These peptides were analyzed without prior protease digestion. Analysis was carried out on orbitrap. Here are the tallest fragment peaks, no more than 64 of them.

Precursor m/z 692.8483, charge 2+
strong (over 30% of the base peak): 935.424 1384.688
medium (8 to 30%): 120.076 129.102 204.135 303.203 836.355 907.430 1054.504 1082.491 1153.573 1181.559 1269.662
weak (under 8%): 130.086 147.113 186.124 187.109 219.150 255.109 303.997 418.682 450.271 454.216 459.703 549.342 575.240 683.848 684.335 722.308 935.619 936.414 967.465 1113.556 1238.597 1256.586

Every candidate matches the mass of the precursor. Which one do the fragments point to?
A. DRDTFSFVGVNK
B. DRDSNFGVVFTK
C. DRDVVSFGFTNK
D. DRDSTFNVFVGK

Candidate D: DRDSTFNVFVGK.

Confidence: 99%
Fragment matches:
- 129.102: y1-H2O
- 130.086: y1-NH3
- 147.113: y1
- 186.124: y2-H2O
- 187.109: y2-NH3
- 204.135: y2
- 255.109: b2-NH3
- 303.203: y3
- 418.682: b7^2
- 450.271: y4
- 459.703: b8-NH3^2
- 549.342: y5
- 575.240: b5
- 683.848: prec-H2O^2
- 684.335: prec-NH3^2
- 722.308: b6
- 836.355: b7
- 907.430: a8
- 935.424: b8
- 1054.504: a9
- 1082.491: b9
- 1113.556: y10
- 1153.573: a10
- 1181.559: b10
- 1269.662: y11
- 1384.688: prec